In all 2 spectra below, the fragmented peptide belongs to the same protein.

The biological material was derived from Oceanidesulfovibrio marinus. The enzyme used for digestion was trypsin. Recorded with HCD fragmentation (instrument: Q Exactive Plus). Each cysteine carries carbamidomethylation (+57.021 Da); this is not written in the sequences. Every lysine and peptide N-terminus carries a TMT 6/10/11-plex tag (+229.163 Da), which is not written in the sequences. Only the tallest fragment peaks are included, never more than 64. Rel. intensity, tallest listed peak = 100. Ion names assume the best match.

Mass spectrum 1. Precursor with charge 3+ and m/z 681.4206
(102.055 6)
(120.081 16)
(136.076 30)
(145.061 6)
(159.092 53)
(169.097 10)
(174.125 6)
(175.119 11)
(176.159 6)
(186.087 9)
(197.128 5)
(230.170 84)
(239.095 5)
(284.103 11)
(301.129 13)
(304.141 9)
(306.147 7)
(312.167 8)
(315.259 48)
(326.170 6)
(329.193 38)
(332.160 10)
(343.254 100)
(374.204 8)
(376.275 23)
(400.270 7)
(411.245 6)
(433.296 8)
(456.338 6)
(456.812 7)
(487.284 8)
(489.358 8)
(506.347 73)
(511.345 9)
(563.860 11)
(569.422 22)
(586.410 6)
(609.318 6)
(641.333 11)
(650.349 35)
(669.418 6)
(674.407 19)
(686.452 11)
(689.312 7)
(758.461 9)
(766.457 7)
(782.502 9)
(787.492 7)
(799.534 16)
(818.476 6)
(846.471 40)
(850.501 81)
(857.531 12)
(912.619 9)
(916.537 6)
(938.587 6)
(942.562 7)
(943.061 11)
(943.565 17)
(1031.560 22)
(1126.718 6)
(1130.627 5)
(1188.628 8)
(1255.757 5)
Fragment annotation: 175.119 -> y1, 329.193 -> y3, 686.452 -> y4, 799.534 -> y5, 400.270 -> y5 2+, 912.619 -> y6, 456.812 -> y6 2+, 506.347 -> y7 2+, 1126.718 -> y8, 563.860 -> y8 2+, 1255.757 -> y9, 766.457 -> y11 2+, 850.501 -> y13 2+, 343.254 -> b1, 511.345 -> b3, 674.407 -> b4, 787.492 -> b5, 916.537 -> b6, 1031.560 -> b7, 1130.627 -> b8, 857.531 -> b11 2+, 312.167 -> y3-NH3, 669.418 -> y4-NH3, 782.502 -> y5-NH3, 315.259 -> a1, 169.097 -> int(PA), 332.160 -> int(PAY), 689.312 -> int(PAYLED), 102.055 -> imm. E, 136.076 -> imm. Y, 230.170 -> intact tag
Sequence: IPAYLEDVILKPGR
Conf.: firm
Other candidates: n/a

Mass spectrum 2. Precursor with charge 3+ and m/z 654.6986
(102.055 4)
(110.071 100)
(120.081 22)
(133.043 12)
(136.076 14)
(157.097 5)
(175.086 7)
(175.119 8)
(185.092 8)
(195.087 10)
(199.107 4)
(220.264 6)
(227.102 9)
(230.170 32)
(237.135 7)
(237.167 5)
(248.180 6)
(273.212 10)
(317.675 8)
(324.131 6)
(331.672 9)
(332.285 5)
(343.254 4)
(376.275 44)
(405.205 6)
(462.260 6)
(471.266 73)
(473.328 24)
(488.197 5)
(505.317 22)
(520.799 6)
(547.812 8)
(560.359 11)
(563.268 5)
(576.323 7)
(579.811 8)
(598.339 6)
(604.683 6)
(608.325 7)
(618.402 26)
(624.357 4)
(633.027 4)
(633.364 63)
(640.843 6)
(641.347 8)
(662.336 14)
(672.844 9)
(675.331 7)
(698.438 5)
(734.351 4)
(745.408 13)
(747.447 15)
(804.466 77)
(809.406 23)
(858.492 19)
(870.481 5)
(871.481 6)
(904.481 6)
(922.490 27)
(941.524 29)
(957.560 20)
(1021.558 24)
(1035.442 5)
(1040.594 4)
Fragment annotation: 376.275 -> y1, 505.317 -> y2, 618.402 -> y3, 747.447 -> y4, 804.466 -> y5, 941.524 -> y6, 471.266 -> y6 2+, 1040.594 -> y7, 520.799 -> y7 2+, 563.268 -> b3, 662.336 -> b4, 809.406 -> b5, 922.490 -> b6, 1021.558 -> b7, 579.811 -> b8 2+, 608.325 -> b9 2+, 672.844 -> b10 2+, 462.260 -> y6-H2O 2+, 598.339 -> b4-CH4SO, 745.408 -> b5-CH4SO, 858.492 -> b6-CH4SO, 904.481 -> b6-H2O, 957.560 -> b7-CH4SO, 633.364 -> precursor-CH4SO 3+, 195.087 -> int(HG), 237.135 -> int(VH), 324.131 -> int(HGE), 102.055 -> imm. E, 110.071 -> imm. H, 120.081 -> imm. F, 230.170 -> intact tag
Sequence: GM(ox)EVFLVHGELEK
Conf.: firm
Other candidates: n/a

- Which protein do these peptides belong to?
  MBL fold metallo-hydrolase (DQK91_08175, A0A6P1ZHB3).

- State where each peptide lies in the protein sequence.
  GMEVFLVHGELEK (435-447), IPAYLEDVILKPGR (465-478).

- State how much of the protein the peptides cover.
  27 of 545 amino acid residues (5%).